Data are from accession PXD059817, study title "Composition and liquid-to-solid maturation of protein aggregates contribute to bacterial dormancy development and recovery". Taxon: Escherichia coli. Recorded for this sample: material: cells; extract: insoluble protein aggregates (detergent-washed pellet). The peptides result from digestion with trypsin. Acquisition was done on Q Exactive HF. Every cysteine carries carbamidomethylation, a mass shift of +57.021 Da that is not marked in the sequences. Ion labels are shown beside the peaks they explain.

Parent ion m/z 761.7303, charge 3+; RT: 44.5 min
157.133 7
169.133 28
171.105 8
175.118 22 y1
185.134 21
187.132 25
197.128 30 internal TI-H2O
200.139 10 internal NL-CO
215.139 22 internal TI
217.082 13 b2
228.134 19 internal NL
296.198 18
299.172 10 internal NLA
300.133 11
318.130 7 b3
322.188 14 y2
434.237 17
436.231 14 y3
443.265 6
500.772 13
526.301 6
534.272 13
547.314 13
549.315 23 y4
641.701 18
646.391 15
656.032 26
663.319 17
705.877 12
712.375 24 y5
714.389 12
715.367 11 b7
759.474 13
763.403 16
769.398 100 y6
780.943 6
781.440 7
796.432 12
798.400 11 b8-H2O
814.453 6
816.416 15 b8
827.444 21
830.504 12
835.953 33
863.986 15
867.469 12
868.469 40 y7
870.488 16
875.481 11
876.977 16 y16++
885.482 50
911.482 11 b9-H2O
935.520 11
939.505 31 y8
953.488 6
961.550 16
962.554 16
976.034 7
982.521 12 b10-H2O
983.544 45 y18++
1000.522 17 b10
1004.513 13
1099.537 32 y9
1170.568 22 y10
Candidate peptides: {"TDTVNLATIAIACAVGYLNFR": "almost certain, 99%"}
Formula: C101H163N27O31S; Theoretical neutral mass: 2282.1729 Da; Explained intensity: 49%; Cleavages seen: 16 of 20; Source protein: Uncharacterized GST-like protein YibF (yibF, P0ACA1); Protein positions: 148-168